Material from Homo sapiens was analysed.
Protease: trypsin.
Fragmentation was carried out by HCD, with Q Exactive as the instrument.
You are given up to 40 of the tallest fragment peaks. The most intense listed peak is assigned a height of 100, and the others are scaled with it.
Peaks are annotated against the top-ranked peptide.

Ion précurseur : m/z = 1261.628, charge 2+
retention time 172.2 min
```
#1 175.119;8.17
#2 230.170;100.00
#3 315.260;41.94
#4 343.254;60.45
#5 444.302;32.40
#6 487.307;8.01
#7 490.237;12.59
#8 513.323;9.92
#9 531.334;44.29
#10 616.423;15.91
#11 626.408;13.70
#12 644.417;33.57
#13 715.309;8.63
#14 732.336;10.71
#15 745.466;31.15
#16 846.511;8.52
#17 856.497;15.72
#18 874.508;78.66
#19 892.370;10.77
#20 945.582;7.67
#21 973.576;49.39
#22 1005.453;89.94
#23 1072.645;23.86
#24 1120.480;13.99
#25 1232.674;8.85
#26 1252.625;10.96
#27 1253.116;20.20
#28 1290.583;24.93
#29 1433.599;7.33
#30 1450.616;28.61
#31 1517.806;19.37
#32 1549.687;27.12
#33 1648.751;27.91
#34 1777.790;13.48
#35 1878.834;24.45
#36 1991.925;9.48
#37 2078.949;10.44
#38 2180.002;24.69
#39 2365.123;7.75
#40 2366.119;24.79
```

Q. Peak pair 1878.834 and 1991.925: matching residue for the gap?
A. The two peaks differ by 113.091; this matches leucine or isoleucine (L/I), residue mass 113.084.

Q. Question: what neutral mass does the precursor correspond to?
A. 2521.241 Da, i.e. (m/z − 1.00728) × 2.

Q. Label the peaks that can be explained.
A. 175.119 -> y1 +R, 490.237 -> y5, 732.336 -> y7 +NQ, 892.370 -> y8 +C(cam), 1005.453 -> y9 +L, 1120.480 -> y10 +D, 1290.583 -> y12 +GL, 1450.616 -> y13 +C(cam), 1549.687 -> y14 +V, 1648.751 -> y15 +V, 1777.790 -> y16 +E, 1878.834 -> y17 +T, 1991.925 -> y18 +L, 2078.949 -> y19 +S, 2180.002 -> y20 +T, 343.254 -> b1 +(tmt)-I, 444.302 -> b2 +T, 531.334 -> b3 +S, 644.417 -> b4 +L, 745.466 -> b5 +T, 874.508 -> b6 +E, 973.576 -> b7 +V, 1072.645 -> b8 +V, 1232.674 -> b9 +C(cam), 1517.806 -> b12 +GLD, 715.309 -> y7-NH3, 1433.599 -> y13-NH3, 513.323 -> b3-H2O, 626.408 -> b4-H2O, 856.497 -> b6-H2O, 315.260 -> a1, 616.423 -> a4, 846.511 -> a6, 945.582 -> a7, 1252.625 -> p-H2O 2+, 1253.116 -> p-NH3 2+, 230.170 -> intact tag

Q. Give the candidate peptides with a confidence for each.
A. (tmt)-ITSLTEVVC(cam)GLDLC(cam)NQGNSGR (firm)

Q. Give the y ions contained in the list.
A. y1, y5, y7, y8, y9, y10, y12, y13, y14, y15, y16, y17, y18, y19 and y20.

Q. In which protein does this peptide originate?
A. Urokinase plasminogen activator surface receptor (PLAUR, Q03405), residues 85 to 105.

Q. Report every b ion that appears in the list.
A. b1, b2, b3, b4, b5, b6, b7, b8, b9 and b12.